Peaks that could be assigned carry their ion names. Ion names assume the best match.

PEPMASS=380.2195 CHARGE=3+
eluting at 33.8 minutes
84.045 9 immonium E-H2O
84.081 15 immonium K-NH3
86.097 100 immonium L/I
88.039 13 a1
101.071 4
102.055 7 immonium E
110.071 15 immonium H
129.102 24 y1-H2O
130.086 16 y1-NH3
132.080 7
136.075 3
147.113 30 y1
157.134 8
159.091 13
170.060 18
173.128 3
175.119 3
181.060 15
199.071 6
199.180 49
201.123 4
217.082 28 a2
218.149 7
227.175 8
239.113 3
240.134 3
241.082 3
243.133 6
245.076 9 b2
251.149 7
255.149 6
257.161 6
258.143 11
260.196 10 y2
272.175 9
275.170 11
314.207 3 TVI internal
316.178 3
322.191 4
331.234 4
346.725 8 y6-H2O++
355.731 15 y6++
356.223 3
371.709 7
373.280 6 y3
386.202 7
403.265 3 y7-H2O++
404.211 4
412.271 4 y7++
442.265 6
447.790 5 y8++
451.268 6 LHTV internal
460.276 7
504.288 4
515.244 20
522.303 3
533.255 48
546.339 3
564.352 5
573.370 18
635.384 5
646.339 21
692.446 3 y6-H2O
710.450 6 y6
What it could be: {"DEALHTVIIK": 0.99}
Cleavages seen: 6 of 9; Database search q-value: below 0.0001; Taxon: Sordaria macrospora; Neutral mass: 1137.637 Da; Stretches of unproven order: D1-E2, H5-V7

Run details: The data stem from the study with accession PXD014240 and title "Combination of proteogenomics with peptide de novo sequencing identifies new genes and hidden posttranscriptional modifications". The analysed material came from Sordaria macrospora. Recorded for this sample: strain: R19027 (wild type); genotype: wild type; genome: PRJNA391581; material: mycelium; time: 7 days; medium: BMM liquid medium; method: trypsin digestion, pH 8. Digest: trypsin.